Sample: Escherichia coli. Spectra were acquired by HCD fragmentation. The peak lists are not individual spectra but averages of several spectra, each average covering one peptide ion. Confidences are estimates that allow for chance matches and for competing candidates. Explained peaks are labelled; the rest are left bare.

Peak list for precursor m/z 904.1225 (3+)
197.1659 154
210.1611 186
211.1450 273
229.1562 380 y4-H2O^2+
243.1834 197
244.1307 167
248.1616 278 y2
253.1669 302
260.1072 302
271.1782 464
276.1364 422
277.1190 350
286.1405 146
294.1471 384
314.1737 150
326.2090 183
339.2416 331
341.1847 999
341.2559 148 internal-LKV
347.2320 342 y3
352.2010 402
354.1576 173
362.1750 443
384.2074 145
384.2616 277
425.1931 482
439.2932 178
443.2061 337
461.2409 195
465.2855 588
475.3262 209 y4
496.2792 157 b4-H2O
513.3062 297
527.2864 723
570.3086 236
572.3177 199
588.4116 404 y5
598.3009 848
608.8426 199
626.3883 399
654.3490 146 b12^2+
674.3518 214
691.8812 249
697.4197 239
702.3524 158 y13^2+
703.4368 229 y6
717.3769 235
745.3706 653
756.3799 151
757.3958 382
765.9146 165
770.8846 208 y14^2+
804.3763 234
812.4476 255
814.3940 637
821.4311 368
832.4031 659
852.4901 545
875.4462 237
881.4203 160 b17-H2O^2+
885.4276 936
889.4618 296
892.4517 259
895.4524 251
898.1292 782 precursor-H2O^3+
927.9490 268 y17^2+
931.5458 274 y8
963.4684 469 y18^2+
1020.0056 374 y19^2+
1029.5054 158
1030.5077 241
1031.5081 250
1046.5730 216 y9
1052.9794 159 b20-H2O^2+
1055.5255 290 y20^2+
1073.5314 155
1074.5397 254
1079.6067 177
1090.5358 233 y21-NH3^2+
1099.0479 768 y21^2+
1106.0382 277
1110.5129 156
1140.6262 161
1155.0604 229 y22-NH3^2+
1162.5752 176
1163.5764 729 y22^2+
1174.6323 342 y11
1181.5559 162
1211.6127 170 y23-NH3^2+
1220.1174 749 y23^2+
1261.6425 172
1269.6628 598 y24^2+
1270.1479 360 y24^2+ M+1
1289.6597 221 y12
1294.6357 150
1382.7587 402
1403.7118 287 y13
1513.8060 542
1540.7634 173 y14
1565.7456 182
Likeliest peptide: K[Carboxy]VLESAIANAEHNDGADIDDLKVTK
Assignment confidence: almost certain, 99%
Other possibilities: none in contention
Modified residues: carboxylation on K1
Molecular formula: C114H188N32O44
Matched intensity: 33%
Backbone bonds with an ion: 19 of 24
Protein: Large ribosomal subunit protein uL22 (rplV, P61175)
Organism: Escherichia coli